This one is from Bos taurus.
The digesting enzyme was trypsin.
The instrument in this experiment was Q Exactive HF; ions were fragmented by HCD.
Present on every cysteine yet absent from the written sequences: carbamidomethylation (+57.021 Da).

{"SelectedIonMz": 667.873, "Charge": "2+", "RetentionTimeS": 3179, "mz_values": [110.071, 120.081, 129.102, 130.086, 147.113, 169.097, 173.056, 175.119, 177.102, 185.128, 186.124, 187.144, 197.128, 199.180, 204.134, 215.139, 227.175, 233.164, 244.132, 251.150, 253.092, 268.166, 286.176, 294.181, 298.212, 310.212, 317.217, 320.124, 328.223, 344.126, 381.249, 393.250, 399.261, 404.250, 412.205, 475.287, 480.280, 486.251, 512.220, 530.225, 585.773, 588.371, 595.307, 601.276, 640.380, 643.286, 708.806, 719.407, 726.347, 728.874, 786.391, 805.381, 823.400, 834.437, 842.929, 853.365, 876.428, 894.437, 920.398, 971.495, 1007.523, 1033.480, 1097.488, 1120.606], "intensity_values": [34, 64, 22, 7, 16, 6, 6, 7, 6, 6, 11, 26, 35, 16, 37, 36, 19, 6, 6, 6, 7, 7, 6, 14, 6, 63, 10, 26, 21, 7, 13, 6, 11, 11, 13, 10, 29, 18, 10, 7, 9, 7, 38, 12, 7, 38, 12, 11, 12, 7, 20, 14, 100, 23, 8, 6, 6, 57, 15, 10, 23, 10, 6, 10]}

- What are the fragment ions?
  147.113 = y1 +K; 294.181 = y2 +F; 393.250 = y3 +V; 480.280 = y4 +S; 595.307 = y5 +N[Deamidated]; 726.347 = y6 +M; 823.400 = y7 +P; 412.205 = y7²⁺; 894.437 = y8 +A; 1007.523 = y9 +L; 1120.606 = y10 +L; 215.139 = b2 +LT; 328.223 = b3 +L; 129.102 = y1-H2O; 130.086 = y1-NH3; 876.428 = y8-H2O; 197.128 = b2-H2O; 310.212 = b3-H2O; 187.144 = a2; 169.097 = int(AP); 185.128 = int(LA); 199.180 = int(LL-CO); 227.175 = int(LL); 298.212 = int(LLA); 344.126 = int(PMN[Deamidated]); 399.261 = int(TLLA); 530.225 = int(PMN[Deamidated]SV); 120.081 = imm(F)

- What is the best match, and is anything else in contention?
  {"LTLLAPMN[Deamidated]SVFK": "99%"}